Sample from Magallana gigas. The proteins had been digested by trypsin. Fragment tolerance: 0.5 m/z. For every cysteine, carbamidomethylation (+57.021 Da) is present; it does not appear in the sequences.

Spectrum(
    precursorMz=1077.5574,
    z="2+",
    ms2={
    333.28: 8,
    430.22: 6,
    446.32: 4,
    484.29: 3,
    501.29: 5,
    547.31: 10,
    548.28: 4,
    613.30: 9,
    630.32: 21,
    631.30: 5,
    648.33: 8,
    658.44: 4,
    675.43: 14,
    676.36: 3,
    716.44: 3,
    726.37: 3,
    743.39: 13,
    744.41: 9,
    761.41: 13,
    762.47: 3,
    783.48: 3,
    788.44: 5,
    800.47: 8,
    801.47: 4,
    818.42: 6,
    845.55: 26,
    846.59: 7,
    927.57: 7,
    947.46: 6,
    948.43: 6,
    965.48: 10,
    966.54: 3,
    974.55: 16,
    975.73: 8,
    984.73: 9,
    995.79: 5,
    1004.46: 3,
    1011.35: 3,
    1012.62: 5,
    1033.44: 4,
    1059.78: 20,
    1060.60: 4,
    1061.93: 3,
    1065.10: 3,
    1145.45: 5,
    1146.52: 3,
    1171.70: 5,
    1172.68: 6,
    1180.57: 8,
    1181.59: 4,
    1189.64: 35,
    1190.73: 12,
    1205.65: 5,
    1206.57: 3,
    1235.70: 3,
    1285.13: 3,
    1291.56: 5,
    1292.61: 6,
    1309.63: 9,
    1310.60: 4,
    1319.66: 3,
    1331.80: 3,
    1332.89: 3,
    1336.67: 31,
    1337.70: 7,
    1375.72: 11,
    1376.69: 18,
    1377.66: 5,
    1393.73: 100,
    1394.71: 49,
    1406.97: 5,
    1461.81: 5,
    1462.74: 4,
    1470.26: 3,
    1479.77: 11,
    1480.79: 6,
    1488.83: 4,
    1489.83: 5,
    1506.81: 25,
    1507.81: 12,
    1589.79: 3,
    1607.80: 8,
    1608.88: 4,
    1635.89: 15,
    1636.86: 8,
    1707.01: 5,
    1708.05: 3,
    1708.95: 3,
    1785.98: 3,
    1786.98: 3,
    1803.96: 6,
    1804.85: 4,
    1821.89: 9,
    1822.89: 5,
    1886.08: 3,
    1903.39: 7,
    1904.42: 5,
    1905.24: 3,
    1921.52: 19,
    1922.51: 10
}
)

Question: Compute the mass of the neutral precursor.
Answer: Neutral mass: 2153.100 Da; formula: (m/z − 1.00728) × 2.

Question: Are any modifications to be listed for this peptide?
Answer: No, nothing to report.

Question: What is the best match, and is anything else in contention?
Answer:
#1 SVNFAEIGFNTEGLQTLVSK - 99%

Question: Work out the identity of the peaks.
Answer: 1393.73 (y13), 1394.71 (y13 M+1), 1189.64 (y11), 1336.67 (y12), 845.55 (y8), 1506.81 (y14), 630.32 (b6-H2O), 1376.69 (y13-NH3), 974.55 (y9), 1635.89 (y15), 675.43 (y6), 761.41 (b7), 743.39 (b7-H2O), 1507.81 (y14 M+1), 1190.73 (y11 M+1), 1375.72 (y13-H2O), 1479.77 (b14), 965.48 (b9), 547.31 (y5), 1309.63 (b12), 984.73 (y18^2), 1821.89 (b17), 1636.86 (y15 M+1), 648.33 (b6), 800.47 (b8-H2O), 1180.57 (b11), 975.73 (y9 M+1), 1607.80 (b15), 333.28 (y3), 1337.70 (y12 M+1), 927.57 (y17^2), 846.59 (y8 M+1), 1803.96 (b17-H2O), 1172.68 (y11-NH3), 947.46 (b9-H2O), 1480.79 (b14 M+1), 430.22 (b4-H2O), 818.42 (b8), 1292.61 (b12-NH3), 1291.56 (b12-H2O), 1171.70 (y11-H2O), 501.29 (b5-H2O), 1707.01 (y16), 1377.66 (y13-NH3 M+1), 1822.89 (b17 M+1), 788.44 (y7), 1461.81 (b14-H2O), 1489.83 (y14-NH3), 1608.88 (b15 M+1), 1310.60 (b12 M+1), 1488.83 (y14-H2O), 658.44 (y6-NH3), 548.28 (y5 M+1), 1181.59 (b11 M+1), 446.32 (y4), 676.36 (y6 M+1), 966.54 (b9 M+1), 1708.05 (y16 M+1), 1319.66 (y12-NH3), 1589.79 (b15-H2O), 762.47 (b7 M+1)

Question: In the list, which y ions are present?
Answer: y3, y4, y5, y6, y7, y8, y9, y11, y12, y13, y14, y15, y16, y17 and y18.

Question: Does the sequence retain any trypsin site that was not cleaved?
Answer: No, none.